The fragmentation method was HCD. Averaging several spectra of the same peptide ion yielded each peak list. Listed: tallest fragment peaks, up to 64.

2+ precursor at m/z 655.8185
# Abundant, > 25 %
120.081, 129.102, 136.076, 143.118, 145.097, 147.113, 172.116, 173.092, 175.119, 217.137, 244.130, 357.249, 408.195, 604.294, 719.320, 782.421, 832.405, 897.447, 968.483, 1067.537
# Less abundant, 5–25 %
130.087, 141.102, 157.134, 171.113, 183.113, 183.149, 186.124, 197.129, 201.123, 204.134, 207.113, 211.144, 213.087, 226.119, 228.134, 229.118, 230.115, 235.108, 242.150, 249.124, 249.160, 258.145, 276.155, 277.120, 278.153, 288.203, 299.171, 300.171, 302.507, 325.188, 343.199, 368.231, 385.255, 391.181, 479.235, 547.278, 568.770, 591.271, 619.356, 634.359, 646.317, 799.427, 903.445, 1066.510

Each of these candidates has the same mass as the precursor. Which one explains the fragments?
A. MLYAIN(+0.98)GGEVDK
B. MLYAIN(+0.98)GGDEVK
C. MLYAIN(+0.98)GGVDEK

C, which is MLYAIN(+0.98)GGVDEK. b and y ions matched: 9 for A, 9 for B and 11 for C.

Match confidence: secure, 99%
Matched peaks: 147.113 -> y1+ +K | 276.155 -> y2+ +E | 391.181 -> y3+ +D | 547.278 -> y5+ +GV | 604.294 -> y6+ +G | 719.320 -> y7+ +N(+0.98) | 832.405 -> y8+ +I | 903.445 -> y9+ +A | 1066.510 -> y10+ +Y | 408.195 -> b3+ +MLY | 479.235 -> b4+ +A | 129.102 -> y1-H2O+ | 130.087 -> y1-NH3+ | 258.145 -> y2-H2O+ | 217.137 -> a2+ | 136.076 -> immonium Y